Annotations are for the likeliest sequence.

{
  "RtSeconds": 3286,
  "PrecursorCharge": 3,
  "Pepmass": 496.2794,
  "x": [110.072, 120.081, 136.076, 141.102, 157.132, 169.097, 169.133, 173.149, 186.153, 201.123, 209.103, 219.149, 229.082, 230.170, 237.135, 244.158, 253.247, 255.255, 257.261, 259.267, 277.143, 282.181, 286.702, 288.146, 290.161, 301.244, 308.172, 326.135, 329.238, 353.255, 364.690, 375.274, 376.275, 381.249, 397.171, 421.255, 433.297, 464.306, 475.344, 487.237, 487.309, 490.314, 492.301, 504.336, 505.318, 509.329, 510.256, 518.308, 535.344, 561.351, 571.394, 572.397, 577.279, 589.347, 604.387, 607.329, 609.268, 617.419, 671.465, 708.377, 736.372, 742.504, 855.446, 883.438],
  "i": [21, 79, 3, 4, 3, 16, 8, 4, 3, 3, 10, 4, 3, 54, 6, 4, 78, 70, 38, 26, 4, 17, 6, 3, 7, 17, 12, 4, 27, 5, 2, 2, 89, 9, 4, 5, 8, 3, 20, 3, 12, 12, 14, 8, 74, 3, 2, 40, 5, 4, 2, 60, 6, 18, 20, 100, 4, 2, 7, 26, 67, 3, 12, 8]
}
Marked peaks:
120.081: immonium F
136.076: immonium Y
230.170: intact tag
244.158: y2-H2O++
301.244: a1
329.238: b1
376.275: y1
464.306: a2
487.309: y2-H2O
492.301: b2
505.318: y2
604.387: y3
607.329: b3
708.377: a4
736.372: b4
855.446: a5
883.438: b5
Peptide call: [TMT6plex]-VYDEFVEK[TMT6plex] - 99%
Modifications: a TMT 6/10/11-plex tag on the N-terminus and a TMT 6/10/11-plex tag on K8
Calculated monoisotopic mass: 1485.8121 Da
Matched intensity: 51%
Order not shown by the fragments: none

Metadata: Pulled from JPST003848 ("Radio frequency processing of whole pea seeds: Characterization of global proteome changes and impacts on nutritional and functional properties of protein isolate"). Material from Lathyrus oleraceus subsp. oleraceus was analysed. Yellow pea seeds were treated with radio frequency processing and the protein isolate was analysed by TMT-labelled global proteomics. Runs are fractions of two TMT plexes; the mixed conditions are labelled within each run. Experimental condition: material: seed protein isolate. Digestion protease: trypsin. The mass spectrometer was Q Exactive.